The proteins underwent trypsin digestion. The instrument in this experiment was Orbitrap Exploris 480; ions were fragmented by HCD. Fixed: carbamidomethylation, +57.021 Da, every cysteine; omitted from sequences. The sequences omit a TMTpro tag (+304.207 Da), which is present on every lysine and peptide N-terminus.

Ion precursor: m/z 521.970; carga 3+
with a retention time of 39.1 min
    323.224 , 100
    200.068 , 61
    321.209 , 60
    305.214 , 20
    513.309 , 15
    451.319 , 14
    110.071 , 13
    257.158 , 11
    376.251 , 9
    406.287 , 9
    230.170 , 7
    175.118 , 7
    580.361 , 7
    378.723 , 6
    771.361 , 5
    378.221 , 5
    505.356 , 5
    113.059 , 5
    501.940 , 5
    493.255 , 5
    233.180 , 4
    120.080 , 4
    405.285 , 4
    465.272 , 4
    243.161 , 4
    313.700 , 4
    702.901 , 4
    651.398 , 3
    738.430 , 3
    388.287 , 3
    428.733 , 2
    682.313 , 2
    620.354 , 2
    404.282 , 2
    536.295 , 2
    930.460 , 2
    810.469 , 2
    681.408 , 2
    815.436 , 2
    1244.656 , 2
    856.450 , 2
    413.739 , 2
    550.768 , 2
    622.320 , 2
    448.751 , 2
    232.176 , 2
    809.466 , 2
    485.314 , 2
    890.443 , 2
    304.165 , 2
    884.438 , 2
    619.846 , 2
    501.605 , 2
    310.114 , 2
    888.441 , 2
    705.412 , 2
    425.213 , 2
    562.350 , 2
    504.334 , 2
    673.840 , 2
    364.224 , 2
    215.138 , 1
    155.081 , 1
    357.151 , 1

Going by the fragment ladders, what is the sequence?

The precursor's neutral mass is 1562.888 Da, given m/z 521.970 and charge 3+.

The y-ion series, read from the C-terminus, with a start of 19.018 (water plus a proton):
y1 451.319: +432.301 = K(+304.21)
y2 580.361: +129.042 = E
y3 651.398: +71.037 = A
y4 738.430: +87.032 = S
y5 809.466: +71.036 = A
Difference between MH+ and the last y ion: 754.43 = a gap, left open

Stepping through the b ions from the N-terminus, beginning from a proton (1.007):
b1 376.251: +375.244 = A with the terminal +304.21
b2 513.309: +137.058 = H

The complement of y 809.466 lies 242.13 from b 513.309: a gap, perhaps E + L/I

What the steps support is AH[242.13 Da]ASAEK; they leave the rest open.

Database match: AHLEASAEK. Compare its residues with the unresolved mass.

242.13 Da is LE, whose residues add up to 242.127.
Total: 1562.891 Da calculated, 1562.888 Da from the precursor.

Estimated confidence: confident
Fragment assignments: 110.071 = imm H, 257.158 = b2 2+, 305.214 = tag ion, 313.700 = b3 2+, 376.251 = b1, 378.221 = b4 2+, 413.739 = b5 2+, 451.319 = y1, 485.314 = a2, 513.309 = b2, 562.350 = y2-H2O, 580.361 = y2, 651.398 = y3, 738.430 = y4, 809.466 = y5